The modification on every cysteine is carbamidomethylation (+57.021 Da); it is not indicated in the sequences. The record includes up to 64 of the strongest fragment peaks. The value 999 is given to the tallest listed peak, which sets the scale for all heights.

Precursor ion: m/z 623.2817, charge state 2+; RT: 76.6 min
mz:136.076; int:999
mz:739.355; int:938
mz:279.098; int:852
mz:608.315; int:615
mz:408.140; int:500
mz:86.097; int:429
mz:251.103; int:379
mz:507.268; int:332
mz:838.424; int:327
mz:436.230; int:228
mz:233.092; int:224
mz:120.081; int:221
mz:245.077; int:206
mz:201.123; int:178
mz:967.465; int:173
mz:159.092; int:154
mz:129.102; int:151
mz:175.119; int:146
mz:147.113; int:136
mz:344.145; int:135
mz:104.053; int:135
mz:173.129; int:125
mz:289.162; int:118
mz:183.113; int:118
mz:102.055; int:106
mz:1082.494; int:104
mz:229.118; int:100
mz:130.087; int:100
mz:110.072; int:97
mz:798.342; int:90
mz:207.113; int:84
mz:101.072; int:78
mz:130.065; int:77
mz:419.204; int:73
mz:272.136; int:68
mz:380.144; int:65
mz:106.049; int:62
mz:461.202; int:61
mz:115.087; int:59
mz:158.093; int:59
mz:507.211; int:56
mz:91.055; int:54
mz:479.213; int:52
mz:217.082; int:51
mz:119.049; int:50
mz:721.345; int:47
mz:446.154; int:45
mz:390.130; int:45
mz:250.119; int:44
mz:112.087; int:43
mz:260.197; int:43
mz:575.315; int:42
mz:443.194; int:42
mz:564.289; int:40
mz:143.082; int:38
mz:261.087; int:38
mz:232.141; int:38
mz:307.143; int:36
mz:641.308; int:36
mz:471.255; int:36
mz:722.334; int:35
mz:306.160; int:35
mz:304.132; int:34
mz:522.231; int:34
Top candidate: YDEVMTAFGGR (99%)
Modifications: none | Monoisotopic mass: 1244.5496 Da | Error: -0.6 ppm | Taxon: Dicentrarchus labrax | Precursor neutral mass: 1244.549 Da
Annotated peaks: y1 at 175.12 | y2 at 232.14 | y3 at 289.16 | y4 at 436.23 | y5 at 507.27 | y6 at 608.32 | y7 at 739.36 | y8 at 838.42 | y9 at 967.47 | y10 at 1082.49 | b2 at 279.10 | b3 at 408.14 | b4 at 507.21 | y1-NH3 at 158.09 | y3-NH3 at 272.14 | y4-NH3 at 419.20 | y7-H2O at 721.35 | y7-NH3 at 722.33 | b2-H2O at 261.09 | b3-H2O at 390.13 | a2 at 251.10 | a3 at 380.14 | a4 at 479.21 | internal EV-CO at 201.12 | internal DE-CO at 217.08 | internal EV at 229.12 | internal DE at 245.08 | internal MTA at 304.13 | internal DEV at 344.15 | imm E at 102.06 | imm M at 104.05 | imm R-NH3 at 112.09 | imm F at 120.08 | imm Y at 136.08

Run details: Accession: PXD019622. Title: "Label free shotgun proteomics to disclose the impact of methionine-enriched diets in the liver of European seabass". The sample analysed here came from Dicentrarchus labrax. Conditions of this sample: material: liver; time: 85 days of feeding. The proteins had been digested by trypsin. The mass spectrometer was Q Exactive.